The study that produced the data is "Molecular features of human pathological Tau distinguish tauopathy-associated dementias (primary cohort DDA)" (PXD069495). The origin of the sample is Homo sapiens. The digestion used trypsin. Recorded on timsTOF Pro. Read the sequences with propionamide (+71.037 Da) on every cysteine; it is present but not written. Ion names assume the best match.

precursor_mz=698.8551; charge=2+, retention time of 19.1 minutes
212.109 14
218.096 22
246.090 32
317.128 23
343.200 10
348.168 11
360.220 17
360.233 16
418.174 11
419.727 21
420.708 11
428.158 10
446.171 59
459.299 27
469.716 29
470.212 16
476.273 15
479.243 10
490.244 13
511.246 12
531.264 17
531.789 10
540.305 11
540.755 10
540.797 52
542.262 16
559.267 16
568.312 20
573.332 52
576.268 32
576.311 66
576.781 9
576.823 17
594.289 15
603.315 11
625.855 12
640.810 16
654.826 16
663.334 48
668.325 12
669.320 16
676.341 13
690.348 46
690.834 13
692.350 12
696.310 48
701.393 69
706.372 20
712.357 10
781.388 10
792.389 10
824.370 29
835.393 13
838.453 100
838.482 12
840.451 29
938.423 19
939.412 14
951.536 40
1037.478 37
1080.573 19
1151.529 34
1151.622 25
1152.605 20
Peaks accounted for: y7 (838.453); y6 (701.393); y10^2 (576.311); b4 (446.171); y5 (573.332); y9^2 (540.797); y11^2 (663.334); b6 (696.310); precursor-NH3^2 (690.348); y8 (951.536); b9 (1037.478); b10 (1151.529); b10^2 (576.268); b2 (246.090); b8^2 (469.716); b7 (824.370); y4 (459.299); y10 (1151.622); b3 (317.128); a2 (218.096); y7^2 (419.727); b8 (938.423); y9 (1080.573); y3 (360.220); y11-NH3^2 (654.826); y8^2 (476.273); a4 (418.174); y3-NH3 (343.200); y9-H2O^2 (531.789); b4-H2O (428.158)
Putative peptide: ACAELHQNVNVK - 0.99
PTMs: only the fixed ones
Calculated mass: 1395.6929 Da
Intensity explained: 68%
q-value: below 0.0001
Protein's organism: Homo sapiens
Neutral mass: 1395.696 Da
Residues whose order the peaks leave open: V11-K12